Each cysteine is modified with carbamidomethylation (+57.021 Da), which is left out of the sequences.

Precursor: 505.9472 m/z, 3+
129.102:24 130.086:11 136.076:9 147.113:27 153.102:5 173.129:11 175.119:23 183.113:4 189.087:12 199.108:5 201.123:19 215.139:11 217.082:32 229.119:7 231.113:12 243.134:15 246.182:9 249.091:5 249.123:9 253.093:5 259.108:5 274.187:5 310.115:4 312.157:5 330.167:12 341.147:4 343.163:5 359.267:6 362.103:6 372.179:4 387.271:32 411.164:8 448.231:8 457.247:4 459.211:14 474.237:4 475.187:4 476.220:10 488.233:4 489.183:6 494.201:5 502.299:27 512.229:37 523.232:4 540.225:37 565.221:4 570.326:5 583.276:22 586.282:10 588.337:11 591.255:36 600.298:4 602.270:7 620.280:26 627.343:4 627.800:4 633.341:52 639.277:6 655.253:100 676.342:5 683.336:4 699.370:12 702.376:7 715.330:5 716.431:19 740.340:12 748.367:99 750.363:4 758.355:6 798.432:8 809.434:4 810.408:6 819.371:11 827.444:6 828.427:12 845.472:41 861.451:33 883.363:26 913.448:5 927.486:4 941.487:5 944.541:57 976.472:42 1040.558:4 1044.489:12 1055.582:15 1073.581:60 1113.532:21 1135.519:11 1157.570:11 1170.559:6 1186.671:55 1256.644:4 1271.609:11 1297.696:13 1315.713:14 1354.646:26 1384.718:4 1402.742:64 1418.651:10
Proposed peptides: {"ISELEVEKNDLVK": "secure"}
Modified residues: none
Precursor error: +0.4 ppm
Matched intensity: 33%
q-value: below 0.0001
Source protein: Uncharacterized protein (g.28730, A0A1B6GV49)
Residues: 202-214
Observed mass: 1514.820 Da
Stretches of unproven order: N9-D10
Fragment assignments: 147.113: y1; 246.182: y2; 359.267: y3; 588.337: y5; 716.431: y6; 845.472: y7; 944.541: y8; 1073.581: y9; 1186.671: y10; 1315.713: y11; 1402.742: y12; 201.123: b2; 330.167: b3; 1157.570: b10; 129.102: y1-H2O; 130.086: y1-NH3; 570.326: y5-H2O; 1055.582: y9-H2O; 1297.696: y11-H2O; 183.113: b2-H2O; 312.157: b3-H2O; 173.129: a2; 343.163: NDL internal; 372.179: ELE internal; 459.211: SELE internal

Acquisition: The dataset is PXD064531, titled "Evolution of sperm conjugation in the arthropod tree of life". Recorded for this sample: organism: Cuerna striata; material: spermatostyles (pooled from several males); extract: SDS-PAGE gel slice, in-gel tryptic digest; fraction: gel slice 4. The digesting enzyme was trypsin. Tandem mass spectra were obtained on Orbitrap Fusion Lumos.